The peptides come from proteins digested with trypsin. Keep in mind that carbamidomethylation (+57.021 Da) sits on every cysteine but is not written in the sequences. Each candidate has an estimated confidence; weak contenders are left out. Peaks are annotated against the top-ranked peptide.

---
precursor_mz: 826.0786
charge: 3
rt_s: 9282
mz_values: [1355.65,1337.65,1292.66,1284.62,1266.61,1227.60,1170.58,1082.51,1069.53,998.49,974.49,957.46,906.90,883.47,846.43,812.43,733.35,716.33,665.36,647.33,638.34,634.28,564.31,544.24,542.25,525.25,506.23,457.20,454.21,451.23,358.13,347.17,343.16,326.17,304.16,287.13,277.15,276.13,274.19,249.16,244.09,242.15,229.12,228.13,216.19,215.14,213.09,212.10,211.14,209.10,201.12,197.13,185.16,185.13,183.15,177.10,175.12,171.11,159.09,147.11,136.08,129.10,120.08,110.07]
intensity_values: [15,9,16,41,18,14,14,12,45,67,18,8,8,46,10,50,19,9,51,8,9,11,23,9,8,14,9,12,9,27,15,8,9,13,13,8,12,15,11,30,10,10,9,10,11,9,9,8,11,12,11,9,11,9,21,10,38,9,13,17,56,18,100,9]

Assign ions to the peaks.
120.08 is imm F, 998.49 is y8, 136.08 is imm Y, 665.36 is y5, 812.43 is y6, 883.47 is y7, 1069.53 is y9, 1284.62 is y12, 175.12 is y1, 249.16 is a2, 451.23 is y3, 564.31 is y4, 733.35 is b6, 1266.61 is y12-H2O, 974.49 is b9, 276.13 is internal-AGF, 358.13 is internal-NDQ, 1355.65 is y13, 1227.60 is y11, 1170.58 is y10, 304.16 is y2, 277.15 is b2, 457.20 is internal-NDQV, 634.28 is b5, 846.43 is b7, 242.15 is internal-IAG, 244.09 is internal-DQ, 228.13 is internal-QV, 215.14 is internal-TL, 197.13 is internal-TL-H2O, 506.23 is b4, 716.33 is b6-NH3, 185.13 is internal-IA, 1337.65 is y13-H2O, 343.16 is internal-DQV, 347.17 is internal-AGFA, 287.13 is y2-NH3, 957.46 is b9-NH3

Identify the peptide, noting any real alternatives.
LYNDQVIAGFAGGTADAFTLFER
Estimated confidence: 0.99

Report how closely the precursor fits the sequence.
Using the theoretical m/z of 826.0763, one obtains an error of +2.8 ppm.

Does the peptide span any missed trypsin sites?
No site was missed.